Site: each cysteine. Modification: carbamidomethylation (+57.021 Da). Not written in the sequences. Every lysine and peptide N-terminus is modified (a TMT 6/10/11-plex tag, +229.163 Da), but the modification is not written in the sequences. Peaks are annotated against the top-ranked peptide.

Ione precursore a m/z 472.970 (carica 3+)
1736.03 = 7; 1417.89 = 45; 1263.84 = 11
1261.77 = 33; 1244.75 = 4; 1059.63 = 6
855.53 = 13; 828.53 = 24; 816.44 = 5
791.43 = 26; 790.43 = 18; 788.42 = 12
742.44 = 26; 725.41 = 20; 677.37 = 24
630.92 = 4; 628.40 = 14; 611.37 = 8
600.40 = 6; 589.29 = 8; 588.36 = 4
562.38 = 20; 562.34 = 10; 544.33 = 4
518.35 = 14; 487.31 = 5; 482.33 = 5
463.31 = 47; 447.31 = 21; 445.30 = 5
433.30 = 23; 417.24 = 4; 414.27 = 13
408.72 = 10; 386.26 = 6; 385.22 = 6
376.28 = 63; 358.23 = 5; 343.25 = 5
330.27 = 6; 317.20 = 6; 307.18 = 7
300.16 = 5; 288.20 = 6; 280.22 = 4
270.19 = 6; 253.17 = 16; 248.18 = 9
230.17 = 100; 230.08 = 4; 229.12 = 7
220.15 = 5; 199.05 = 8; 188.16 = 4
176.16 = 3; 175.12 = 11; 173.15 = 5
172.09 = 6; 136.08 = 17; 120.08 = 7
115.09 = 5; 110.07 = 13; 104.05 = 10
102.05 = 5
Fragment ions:
y1 +K	376.28
y2 +S	463.31
y3 +V	562.38
b3 +RLE	628.40
b4 +N	742.44
b5 +I	855.53
y2-H2O	445.30
b2-NH3	482.33
b3-NH3	611.37
b4-NH3	725.41
a3	600.40
immonium E	102.05
tag ion	230.17
Call: RLENIVSK
Probability correct: 99%
Not ruled out: none close
Mods: only the fixed ones
Theoretical neutral mass: 1415.8866 Da
Share of listed intensity explained: 38%
Backbone bonds with an ion: 5 of 7
Species: Homo sapiens

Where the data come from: The analysed material came from Homo sapiens. Sample details: material: esophageal biopsy; multiplexed: Barrett's esophagus, paired adjacent normal and non-Barrett's control biopsies. Digestion was done with trypsin. Run on Q Exactive HF-X. Fragments with a clear isotope pattern were recalculated as singly charged ions.